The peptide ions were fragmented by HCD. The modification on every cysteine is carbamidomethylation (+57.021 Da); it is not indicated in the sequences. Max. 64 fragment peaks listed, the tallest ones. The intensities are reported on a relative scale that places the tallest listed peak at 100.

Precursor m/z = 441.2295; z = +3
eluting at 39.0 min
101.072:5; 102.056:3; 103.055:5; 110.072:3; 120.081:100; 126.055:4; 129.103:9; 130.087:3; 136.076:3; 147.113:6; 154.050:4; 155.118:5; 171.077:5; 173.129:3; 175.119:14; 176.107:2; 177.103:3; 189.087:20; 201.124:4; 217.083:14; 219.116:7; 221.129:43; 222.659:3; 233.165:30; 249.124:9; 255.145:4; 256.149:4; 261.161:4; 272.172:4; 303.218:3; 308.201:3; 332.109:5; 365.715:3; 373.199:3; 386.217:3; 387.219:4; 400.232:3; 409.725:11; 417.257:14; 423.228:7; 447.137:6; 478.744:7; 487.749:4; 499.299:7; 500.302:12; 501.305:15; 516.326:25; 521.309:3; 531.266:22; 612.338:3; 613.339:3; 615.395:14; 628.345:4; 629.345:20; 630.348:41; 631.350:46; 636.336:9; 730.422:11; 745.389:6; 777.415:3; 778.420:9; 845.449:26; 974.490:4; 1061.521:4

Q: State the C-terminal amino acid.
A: R (arginine).

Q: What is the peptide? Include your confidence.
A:
* FLSEDDVVNKR (confidence 99%)

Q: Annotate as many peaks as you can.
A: Imm-E (102.056); Imm-F (120.081); internal-LS-CO (173.129); y(1) (175.119); internal-SE-CO (189.087); internal-LS (201.124); internal-SE (217.083); a(2) (233.165); b(2) (261.161); y(2) (303.218); y(5)(2+) (308.201); internal-SED (332.109); y(6)(2+) (365.715); y(3)-NH3 (400.232); y(3) (417.257); y(7)(2+) (423.228); internal-SEDD (447.137); y(8)-H2O(2+) (478.744); y(8)(2+) (487.749); y(4)-NH3 (499.299); y(4) (516.326); y(9)(2+) (531.266); y(5) (615.395); y(6) (730.422); y(7) (845.449); y(8) (974.490); y(9) (1061.521)

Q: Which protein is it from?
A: Ubiquitin-like modifier-activating enzyme 6 (UBA6, A0AVT1), residues 106 to 116.

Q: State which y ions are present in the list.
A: y1, y2, y3, y4, y5, y6, y7, y8 and y9.

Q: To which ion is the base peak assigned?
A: m/z 120.081 is identified as Imm-F, representing the immonium ion of phenylalanine.

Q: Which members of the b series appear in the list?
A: b2.